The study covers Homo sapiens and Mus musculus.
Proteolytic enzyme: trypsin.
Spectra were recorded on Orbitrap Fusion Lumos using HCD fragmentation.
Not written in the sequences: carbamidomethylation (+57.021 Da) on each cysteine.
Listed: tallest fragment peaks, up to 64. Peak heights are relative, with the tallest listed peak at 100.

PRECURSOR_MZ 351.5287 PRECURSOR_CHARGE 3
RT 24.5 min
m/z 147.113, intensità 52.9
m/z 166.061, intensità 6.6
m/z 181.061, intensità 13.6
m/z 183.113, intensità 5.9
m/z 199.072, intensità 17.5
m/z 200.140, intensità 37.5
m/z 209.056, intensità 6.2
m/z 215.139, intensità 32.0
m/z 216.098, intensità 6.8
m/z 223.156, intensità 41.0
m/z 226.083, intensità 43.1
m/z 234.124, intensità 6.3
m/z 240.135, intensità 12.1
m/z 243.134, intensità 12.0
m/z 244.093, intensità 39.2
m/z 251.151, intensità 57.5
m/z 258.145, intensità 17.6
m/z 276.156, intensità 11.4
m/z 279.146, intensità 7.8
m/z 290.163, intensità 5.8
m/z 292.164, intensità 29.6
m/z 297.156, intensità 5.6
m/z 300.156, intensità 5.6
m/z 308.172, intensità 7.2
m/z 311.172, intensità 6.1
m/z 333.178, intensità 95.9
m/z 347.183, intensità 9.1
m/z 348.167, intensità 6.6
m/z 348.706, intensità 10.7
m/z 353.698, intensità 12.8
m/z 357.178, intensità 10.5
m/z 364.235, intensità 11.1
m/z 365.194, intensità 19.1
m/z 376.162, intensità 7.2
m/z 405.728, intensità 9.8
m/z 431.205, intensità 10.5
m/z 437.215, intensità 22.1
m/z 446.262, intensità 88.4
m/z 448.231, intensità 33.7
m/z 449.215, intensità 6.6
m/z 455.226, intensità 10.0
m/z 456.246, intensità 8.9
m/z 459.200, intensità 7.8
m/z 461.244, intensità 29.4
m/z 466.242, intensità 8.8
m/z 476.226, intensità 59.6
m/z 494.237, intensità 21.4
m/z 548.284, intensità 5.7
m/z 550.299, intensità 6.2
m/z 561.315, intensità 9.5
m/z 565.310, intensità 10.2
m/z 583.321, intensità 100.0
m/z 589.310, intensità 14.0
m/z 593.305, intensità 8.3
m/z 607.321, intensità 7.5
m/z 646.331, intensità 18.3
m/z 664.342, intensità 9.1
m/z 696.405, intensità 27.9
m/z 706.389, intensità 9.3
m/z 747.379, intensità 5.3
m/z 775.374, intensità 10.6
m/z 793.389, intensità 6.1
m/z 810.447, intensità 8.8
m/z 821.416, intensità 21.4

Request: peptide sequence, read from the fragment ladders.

The neutral mass of the precursor (m/z 351.5287, 3+) is 1051.564 Da.

The y ladder begins at 19.018 (water plus a proton) and is read from the C-terminus:
y1 147.113: +128.095 = K
y2 276.156: +129.043 = E
y3 333.178: +57.022 = G
y4 446.262: +113.084 = L/I
y5 583.321: +137.059 = H
y6 696.405: +113.084 = L/I
y7 810.447: +114.042 = N
MH+ - last y ion: 242.12 = a gap that may be E + L/I, or K + N (this step gives no order)

Stepping through the b ions from the N-terminus, beginning from a proton (1.007):
b2 243.134: +242.127 = a gap that may be E + L/I, or K + N (this step gives no order)
b3 357.178: +114.044 = N
b5 607.321: +250.143 = a gap that may be H + L/I (this step gives no order)

These steps get as far as <242.127>NLHLGEK, leaving the gaps open. Each L may be isoleucine.

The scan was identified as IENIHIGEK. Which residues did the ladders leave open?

IE weighs 242.127, for the gap of 242.127.
Peptide mass: 1051.566 Da (calculated).

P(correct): 99%
Explained peaks: 147.113 -> y(1) | 276.156 -> y(2) | 333.178 -> y(3) | 446.262 -> y(4) | 583.321 -> y(5) | 292.164 -> y(5)++ | 696.405 -> y(6) | 348.706 -> y(6)++ | 810.447 -> y(7) | 405.728 -> y(7)++ | 243.134 -> b(2) | 357.178 -> b(3) | 607.321 -> b(5) | 258.145 -> y(2)-H2O | 565.310 -> y(5)-H2O | 461.244 -> y(8)-H2O++ | 589.310 -> b(5)-H2O | 215.139 -> a(2) | 216.098 -> internal EN-CO | 223.156 -> internal IH-CO | 226.083 -> internal EN-H2O | 244.093 -> internal EN | 251.151 -> internal IH | 300.156 -> internal IGE | 308.172 -> internal HIG | 364.235 -> internal IHI | 365.194 -> internal NIH | 437.215 -> internal HIGE | 494.237 -> internal ENIH